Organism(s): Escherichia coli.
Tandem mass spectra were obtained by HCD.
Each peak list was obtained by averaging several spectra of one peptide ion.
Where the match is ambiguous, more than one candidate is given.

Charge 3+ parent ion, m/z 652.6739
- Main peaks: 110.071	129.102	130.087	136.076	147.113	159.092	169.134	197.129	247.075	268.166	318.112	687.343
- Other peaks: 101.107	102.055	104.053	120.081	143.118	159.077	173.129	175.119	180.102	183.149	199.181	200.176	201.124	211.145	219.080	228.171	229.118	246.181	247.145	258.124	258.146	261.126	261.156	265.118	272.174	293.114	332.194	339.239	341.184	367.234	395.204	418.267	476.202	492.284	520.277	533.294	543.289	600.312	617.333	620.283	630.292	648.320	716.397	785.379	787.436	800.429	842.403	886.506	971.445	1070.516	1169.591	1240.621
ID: KVEYPVAVVEGHN(deam)N(deam)ATVK - near certain
Modified residues: deamidation on N13 and deamidation on N14
Chemical formula: C87H138N22O29
Theoretical neutral mass: 1955.0000 Da
Share of listed intensity explained: 52%
From protein: Molybdate-binding protein ModA (modA, P37329)
Location: 217-234
Order taken from the database: K1-V2, E3-Y4, A15-T16
Peak identities: 147.113 -> y1 | 246.181 -> y2 | 418.267 -> y4 | 533.294 -> y5 | 648.320 -> y6 | 785.379 -> y7 | 842.403 -> y8 | 971.445 -> y9 | 1070.516 -> y10 | 1169.591 -> y11 | 1240.621 -> y12 | 228.171 -> b2 | 520.277 -> b4 | 617.333 -> b5 | 716.397 -> b6 | 787.436 -> b7 | 886.506 -> b8 | 129.102 -> y1-H2O | 130.087 -> y1-NH3 | 201.124 -> y4-NH3++ | 258.146 -> y5-H2O++ | 211.145 -> b2-NH3 | 101.107 -> a1 | 200.176 -> a2 | 492.284 -> a4 | 268.166 -> int PVA | 367.234 -> int PVAV | 102.055 -> E immonium | 110.071 -> H immonium | 136.076 -> Y immonium